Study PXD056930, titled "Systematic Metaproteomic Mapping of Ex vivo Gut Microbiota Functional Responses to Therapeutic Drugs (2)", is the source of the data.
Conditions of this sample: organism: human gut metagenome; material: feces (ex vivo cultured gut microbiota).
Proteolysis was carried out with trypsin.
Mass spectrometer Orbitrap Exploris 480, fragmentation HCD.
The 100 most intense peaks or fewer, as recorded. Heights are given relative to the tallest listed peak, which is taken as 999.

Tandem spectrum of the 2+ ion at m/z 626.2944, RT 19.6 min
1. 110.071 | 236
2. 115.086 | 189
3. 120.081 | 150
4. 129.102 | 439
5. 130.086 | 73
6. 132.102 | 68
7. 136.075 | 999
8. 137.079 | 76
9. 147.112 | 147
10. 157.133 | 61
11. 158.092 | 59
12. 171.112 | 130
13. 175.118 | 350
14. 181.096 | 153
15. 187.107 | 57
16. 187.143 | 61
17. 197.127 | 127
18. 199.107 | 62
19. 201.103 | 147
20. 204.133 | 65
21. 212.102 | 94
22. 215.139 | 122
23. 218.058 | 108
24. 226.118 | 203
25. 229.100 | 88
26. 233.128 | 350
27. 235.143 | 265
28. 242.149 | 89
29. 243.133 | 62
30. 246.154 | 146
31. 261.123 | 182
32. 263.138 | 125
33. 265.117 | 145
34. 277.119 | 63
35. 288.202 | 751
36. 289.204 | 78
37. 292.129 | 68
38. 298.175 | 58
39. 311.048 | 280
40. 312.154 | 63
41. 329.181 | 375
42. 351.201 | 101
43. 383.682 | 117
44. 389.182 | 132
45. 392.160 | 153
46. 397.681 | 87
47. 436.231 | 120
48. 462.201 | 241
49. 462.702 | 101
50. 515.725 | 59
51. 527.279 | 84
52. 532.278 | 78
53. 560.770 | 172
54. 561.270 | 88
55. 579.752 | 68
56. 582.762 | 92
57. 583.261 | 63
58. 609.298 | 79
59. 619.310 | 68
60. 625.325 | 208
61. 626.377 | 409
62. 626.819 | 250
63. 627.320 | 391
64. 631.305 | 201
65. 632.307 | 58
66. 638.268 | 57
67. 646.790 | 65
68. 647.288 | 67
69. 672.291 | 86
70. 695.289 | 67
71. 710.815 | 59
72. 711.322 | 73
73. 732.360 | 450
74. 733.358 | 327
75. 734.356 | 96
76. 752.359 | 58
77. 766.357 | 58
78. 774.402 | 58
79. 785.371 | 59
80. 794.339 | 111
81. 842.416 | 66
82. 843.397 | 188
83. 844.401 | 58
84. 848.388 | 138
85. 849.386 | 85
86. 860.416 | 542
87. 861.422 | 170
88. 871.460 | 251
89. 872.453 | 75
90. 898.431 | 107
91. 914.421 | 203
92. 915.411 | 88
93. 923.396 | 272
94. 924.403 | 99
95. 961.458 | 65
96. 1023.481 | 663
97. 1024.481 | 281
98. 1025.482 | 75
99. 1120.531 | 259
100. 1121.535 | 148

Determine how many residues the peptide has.
The peptide has 10 residues.

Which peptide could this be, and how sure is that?
* MPYQTNNDLR 99%

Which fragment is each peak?
136.075: immonium Y; 137.079: immonium Y isotope; 158.092: y1-NH3; 175.118: y1; 201.103: a2; 229.100: b2; 288.202: y2; 289.204: y2 isotope; 389.182: int(PYQ); 392.160: b3; 560.770: y9++; 561.270: y9++ isotope; 732.360: y6; 733.358: y6 isotope; 734.356: y6 2nd isotope; 842.416: y7-H2O; 843.397: y7-NH3; 844.401: y7-NH3 isotope; 860.416: y7; 861.422: y7 isotope; 1023.481: y8; 1024.481: y8 isotope; 1025.482: y8 2nd isotope; 1120.531: y9; 1121.535: y9 isotope